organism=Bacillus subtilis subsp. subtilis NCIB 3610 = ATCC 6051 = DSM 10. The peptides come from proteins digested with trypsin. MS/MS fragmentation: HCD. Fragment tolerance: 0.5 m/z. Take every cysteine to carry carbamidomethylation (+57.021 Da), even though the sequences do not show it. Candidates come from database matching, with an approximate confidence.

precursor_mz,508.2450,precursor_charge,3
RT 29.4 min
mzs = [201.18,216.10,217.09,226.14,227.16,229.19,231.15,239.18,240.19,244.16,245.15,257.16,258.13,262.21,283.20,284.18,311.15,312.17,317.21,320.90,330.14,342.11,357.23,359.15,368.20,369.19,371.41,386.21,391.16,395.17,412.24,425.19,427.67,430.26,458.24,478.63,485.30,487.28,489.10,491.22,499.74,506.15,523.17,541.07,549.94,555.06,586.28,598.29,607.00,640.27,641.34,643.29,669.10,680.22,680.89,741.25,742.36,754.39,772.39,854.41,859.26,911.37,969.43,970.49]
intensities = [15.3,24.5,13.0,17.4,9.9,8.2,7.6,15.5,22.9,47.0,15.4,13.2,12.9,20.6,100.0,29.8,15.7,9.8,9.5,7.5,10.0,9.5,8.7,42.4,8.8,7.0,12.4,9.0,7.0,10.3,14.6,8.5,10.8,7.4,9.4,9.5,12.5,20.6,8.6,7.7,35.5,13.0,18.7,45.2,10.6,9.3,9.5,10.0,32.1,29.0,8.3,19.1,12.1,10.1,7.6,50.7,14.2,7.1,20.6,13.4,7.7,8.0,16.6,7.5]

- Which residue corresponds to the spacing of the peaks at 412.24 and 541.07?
  The residue mass of glutamate (E) is 129.04, which matches the gap of 128.83.

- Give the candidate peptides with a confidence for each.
  YFNEDITVEQKH (99%)

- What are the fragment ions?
  y3 at 412.24; y4 at 541.07; y5 at 640.27; y5(2+) at 320.90; y6 at 741.25; y6(2+) at 371.41; y7 at 854.41; y7(2+) at 427.67; y8 at 969.43; y8(2+) at 485.30; y9(2+) at 549.94; y10(2+) at 607.00; y11(2+) at 680.22; b2 at 311.15; b3 at 425.19; b5 at 669.10; y3-NH3 at 395.17; y4-H2O at 523.17; a2 at 283.20; y5 iso1 at 641.34; y6 iso1 at 742.36; y8 iso1 at 970.49

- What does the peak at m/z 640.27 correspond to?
  The peak at m/z 640.27 is the ion y5, which here means the last 5 residues (VEQKH), charge 1+.